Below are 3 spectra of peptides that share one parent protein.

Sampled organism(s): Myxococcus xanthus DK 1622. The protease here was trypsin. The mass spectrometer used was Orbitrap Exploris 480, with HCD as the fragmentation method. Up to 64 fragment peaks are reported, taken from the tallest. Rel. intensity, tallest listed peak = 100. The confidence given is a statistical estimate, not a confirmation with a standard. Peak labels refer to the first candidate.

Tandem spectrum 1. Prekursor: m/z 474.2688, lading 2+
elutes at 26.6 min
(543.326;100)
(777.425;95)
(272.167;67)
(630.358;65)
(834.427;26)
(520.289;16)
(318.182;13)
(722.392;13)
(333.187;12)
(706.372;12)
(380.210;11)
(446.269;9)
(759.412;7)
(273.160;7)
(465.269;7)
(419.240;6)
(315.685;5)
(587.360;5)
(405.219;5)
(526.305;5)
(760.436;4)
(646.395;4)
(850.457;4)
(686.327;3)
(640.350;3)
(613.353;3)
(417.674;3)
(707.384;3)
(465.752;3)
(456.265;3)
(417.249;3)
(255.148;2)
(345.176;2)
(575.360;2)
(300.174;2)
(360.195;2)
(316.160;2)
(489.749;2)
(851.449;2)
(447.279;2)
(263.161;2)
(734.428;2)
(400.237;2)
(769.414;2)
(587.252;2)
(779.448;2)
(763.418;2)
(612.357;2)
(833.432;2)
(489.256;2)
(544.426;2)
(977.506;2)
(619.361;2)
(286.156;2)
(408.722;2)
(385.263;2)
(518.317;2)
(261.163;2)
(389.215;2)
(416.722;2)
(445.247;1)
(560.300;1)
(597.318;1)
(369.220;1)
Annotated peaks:
* 333.19 = y3 +TGR
* 446.27 = y4 +L
* 543.33 = y5 +P
* 272.17 = y5^2
* 630.36 = y6 +S
* 315.69 = y6^2
* 777.43 = y7 +F
* 389.22 = y7^2
* 318.18 = b3 +GIF
* 405.22 = b4 +S
* 316.16 = y3-17
* 526.31 = y5-17
* 263.16 = y5-18^2
* 612.36 = y6-18
* 759.41 = y7-18
* 380.21 = y7-18^2
* 300.17 = b3-18
* 465.27 = precursor-18^2
* 465.75 = precursor-17^2
* 261.16 = internal IF
* 445.25 = internal IFSP
Candidate peptides:
1. GIFSPLTGR (99%)

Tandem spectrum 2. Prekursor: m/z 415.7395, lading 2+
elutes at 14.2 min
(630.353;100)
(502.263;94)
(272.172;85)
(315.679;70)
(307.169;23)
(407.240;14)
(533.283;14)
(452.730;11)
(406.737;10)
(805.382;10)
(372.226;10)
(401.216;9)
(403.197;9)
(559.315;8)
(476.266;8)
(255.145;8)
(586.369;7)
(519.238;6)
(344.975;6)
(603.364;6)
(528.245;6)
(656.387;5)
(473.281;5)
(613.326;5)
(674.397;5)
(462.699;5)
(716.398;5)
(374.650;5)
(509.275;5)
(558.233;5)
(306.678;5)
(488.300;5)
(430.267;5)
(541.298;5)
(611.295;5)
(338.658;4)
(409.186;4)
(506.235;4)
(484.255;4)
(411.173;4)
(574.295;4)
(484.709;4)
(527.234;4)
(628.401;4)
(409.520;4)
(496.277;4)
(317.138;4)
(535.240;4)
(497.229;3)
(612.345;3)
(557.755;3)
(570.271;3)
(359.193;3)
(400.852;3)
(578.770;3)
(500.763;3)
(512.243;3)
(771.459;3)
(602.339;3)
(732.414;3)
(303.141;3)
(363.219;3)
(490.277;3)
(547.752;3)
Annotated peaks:
* 272.17 = y2 +PR
* 401.22 = y3 +E
* 502.26 = y4 +T
* 630.35 = y5 +K
* 315.68 = y5^2
* 372.23 = y6^2 +L
* 430.27 = b4
* 559.32 = b5 +E
* 255.15 = y2-17
* 484.26 = y4-18
* 612.35 = y5-18
* 613.33 = y5-17
* 306.68 = y5-18^2
* 307.17 = y5-17^2
* 363.22 = y6-18^2
* 541.30 = b5-18
* 406.74 = precursor-18^2
* 359.19 = internal KTE
Candidate peptides:
1. SLKTEPR (99%)

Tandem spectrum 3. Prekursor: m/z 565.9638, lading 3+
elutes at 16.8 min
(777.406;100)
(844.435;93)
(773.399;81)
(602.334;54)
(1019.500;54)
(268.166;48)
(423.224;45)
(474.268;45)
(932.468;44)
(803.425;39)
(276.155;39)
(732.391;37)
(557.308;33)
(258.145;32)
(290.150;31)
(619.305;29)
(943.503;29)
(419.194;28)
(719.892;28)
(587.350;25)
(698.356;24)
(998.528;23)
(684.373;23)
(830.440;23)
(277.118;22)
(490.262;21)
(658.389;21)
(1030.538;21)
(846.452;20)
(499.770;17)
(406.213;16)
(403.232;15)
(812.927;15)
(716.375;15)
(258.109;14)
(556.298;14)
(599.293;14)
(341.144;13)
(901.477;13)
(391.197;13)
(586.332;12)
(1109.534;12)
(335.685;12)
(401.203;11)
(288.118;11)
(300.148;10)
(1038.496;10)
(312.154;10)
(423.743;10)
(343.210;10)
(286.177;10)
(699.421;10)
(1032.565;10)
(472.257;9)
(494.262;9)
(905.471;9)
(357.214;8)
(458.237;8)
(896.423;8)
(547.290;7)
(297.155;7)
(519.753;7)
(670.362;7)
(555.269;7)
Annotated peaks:
* 403.23 = y3 +VER
* 474.27 = y4 +A
* 587.35 = y5 +L
* 658.39 = y6 +A
* 830.44 = y8 +GD
* 901.48 = y9 +A
* 998.53 = y10 +P
* 499.77 = y10^2
* 684.37 = y13^2 +NRV
* 719.89 = y14^2 +A
* 777.41 = y15^2 +D
* 812.93 = y16^2 +A
* 258.11 = b3 +AAD
* 599.29 = b6 +ANR
* 300.15 = b6^2
* 698.36 = b7 +V
* 1038.50 = b11
* 519.75 = b11^2
* 1109.53 = b12 +A
* 555.27 = b12^2
* 670.36 = a7
* 268.17 = internal VPA
* 341.14 = internal PAGD
Candidate peptides:
1. AADANRVPAGDALAVER (99%)

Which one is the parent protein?
Methylenetetrahydrofolate--tRNA-(uracil-5-)-methyltransferase TrmFO (trmFO, Q9S449).

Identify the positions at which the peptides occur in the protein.
AADANRVPAGDALAVER (85-101), SLKTEPR (331-337), GIFSPLTGR (408-416).

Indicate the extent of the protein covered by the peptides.
7% of the protein: 33 of 457 residues.